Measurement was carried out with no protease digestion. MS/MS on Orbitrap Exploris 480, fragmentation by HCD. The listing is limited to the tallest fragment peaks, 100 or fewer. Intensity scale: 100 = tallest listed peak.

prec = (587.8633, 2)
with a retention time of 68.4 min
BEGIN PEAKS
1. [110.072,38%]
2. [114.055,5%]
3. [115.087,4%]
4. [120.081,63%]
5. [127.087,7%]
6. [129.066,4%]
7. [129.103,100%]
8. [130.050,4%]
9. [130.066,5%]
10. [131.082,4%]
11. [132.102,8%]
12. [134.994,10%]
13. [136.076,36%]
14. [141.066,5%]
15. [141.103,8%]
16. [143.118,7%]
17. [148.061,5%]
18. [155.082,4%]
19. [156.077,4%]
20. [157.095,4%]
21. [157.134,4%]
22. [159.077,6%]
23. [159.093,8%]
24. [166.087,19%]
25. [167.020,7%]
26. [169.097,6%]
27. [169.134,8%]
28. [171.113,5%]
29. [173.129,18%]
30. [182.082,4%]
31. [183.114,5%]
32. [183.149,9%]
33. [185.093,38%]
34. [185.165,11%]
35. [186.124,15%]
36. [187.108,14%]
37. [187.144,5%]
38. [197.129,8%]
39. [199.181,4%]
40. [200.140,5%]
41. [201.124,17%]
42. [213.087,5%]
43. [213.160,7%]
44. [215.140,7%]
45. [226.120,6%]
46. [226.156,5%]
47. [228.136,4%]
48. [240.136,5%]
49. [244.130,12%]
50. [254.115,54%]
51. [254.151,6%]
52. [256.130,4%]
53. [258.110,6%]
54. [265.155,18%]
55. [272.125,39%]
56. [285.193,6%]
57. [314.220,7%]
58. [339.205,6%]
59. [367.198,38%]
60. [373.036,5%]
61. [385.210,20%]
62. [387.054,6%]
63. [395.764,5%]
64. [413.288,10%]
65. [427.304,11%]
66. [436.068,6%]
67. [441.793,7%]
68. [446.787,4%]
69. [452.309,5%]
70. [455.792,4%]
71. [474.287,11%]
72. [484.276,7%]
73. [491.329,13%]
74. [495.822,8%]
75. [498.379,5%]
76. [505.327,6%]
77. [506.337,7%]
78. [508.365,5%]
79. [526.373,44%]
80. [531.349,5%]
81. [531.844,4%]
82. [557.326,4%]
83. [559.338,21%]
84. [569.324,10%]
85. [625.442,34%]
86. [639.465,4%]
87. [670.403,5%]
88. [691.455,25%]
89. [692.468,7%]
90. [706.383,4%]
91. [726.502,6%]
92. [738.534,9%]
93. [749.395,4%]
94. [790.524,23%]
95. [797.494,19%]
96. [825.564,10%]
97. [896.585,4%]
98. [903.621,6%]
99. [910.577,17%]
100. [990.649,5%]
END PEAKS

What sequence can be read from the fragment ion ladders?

From precursor m/z 587.8633 and charge 2+, the neutral mass comes to 1173.712 Da.

y series (read from the C-terminus; start 19.018, water plus a proton):
y1 166.087: +147.069 = F
y2 265.155: +99.068 = V
y4 506.337: +241.182 = perhaps K + L/I (order unknown)
y6 691.455: +185.118 = perhaps G + K (order unknown)
y7 790.524: +99.069 = V
y9 990.649: +200.125 = perhaps L/I + S, or T + V (order unknown)
Whole peptide (MH+) minus the last y ion: 184.07 = perhaps P + S (order unknown)

Take a proton (1.007) as the start and read the b series from the N-terminus:
b1 114.055: +113.048 = A with the terminal +42.01
b2 185.093: +71.038 = A
b3 272.125: +87.032 = S
b4 385.210: +113.085 = L/I
b5 484.276: +99.066 = V
b 797.494: +313.218 = a gap, not read here
b 910.577: +113.083 = L/I
Spacing between the final b ion and MH+ minus water: 246.13 = perhaps F + V (order unknown)

The complement of y 506.337 lies 128.10 from b 797.494: K

The steps fix [Acetyl]-AASLV[gap 185.118]KLVF, where a mass stands for residues that they leave open. Each L may be isoleucine.

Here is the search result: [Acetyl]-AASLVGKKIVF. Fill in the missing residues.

- GK: calculated 185.116, observed 185.118
Peptide mass: 1173.712 Da (calculated).

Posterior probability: 0.99
Assignments:
114.055 b1+
120.081 F immonium
157.095 a2+
166.087 y1+
185.093 b2+
244.130 a3+
254.115 b3-H2O+
265.155 y2+
272.125 b3+
285.193 int VGK
314.220 int GKK
367.198 b4-H2O+
385.210 b4+
395.764 y7++
413.288 int VGKK
427.304 int GKKI
446.787 b9-H2O++
452.309 y8++
455.792 b9++
484.276 b5+
495.822 y9++
505.327 b10++
506.337 y4+
531.349 y10++
691.455 y6+
790.524 y7+
797.494 b8+
910.577 b9+
990.649 y9+